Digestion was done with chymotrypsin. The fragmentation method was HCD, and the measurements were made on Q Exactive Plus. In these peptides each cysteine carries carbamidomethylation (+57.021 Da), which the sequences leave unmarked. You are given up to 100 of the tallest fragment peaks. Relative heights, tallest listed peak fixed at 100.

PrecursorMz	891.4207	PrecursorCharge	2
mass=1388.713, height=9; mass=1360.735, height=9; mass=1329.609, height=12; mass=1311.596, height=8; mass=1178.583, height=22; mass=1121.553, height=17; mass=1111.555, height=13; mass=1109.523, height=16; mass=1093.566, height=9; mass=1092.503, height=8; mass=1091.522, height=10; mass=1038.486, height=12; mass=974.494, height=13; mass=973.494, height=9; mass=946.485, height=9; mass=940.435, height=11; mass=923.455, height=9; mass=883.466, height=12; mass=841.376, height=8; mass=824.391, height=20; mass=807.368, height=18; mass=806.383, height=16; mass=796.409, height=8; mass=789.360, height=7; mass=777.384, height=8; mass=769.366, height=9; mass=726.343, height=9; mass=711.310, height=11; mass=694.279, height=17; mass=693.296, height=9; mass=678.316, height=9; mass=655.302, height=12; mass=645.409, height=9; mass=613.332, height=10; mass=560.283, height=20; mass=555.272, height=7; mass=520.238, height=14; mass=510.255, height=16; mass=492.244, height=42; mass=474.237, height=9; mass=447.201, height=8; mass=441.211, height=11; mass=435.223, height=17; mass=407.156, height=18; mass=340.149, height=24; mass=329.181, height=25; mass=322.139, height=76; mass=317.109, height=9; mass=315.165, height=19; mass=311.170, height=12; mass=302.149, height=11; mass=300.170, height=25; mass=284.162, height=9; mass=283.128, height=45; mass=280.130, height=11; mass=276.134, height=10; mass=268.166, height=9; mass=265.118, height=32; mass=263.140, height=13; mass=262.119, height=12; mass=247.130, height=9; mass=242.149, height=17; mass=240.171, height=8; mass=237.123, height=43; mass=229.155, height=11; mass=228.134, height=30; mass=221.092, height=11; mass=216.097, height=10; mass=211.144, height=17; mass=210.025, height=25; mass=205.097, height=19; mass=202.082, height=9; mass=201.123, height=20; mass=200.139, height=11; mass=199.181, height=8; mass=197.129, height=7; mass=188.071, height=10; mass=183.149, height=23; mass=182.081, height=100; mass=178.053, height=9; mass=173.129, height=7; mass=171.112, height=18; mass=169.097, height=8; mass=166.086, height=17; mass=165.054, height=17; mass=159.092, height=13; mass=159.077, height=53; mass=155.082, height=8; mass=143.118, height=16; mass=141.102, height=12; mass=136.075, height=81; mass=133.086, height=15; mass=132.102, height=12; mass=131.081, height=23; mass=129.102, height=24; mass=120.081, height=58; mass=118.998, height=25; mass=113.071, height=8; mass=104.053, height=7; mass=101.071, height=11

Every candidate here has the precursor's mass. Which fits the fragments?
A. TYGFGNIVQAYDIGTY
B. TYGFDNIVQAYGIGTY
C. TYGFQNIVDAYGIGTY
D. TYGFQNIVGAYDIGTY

C. Series b and y, matched ions: 6 for A, 9 for B, 12 for C and 9 for D.

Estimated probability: 99%
Interpreted peaks: immonium Q 101.07, immonium F 120.08, internal GT-CO 131.08, immonium Y 136.08, internal GI-CO 143.12, internal GT 159.08, internal GI 171.11, y1 182.08, internal NI-CO 200.14, internal GF 205.10, internal YG 221.09, internal NI 228.13, a2 237.12, b2 265.12, internal FQ 276.13, y2 283.13, b3 322.14, internal GIGT 329.18, y3 340.15, internal DAYG 407.16, y4-H2O 435.22, internal GFQN 447.20, y5-H2O 492.24, y5 510.26, y6-H2O 655.30, b6-H2O 693.30, b6-NH3 694.28, b6 711.31, y7-H2O 726.34, b7-H2O 806.38, b7-NH3 807.37, b7 824.39, y8-H2O 841.38, b8 923.46, y9-H2O 940.44, b9 1038.49, b10-H2O 1091.52, b10-NH3 1092.50, b10 1109.52, b12-H2O 1311.60, b12 1329.61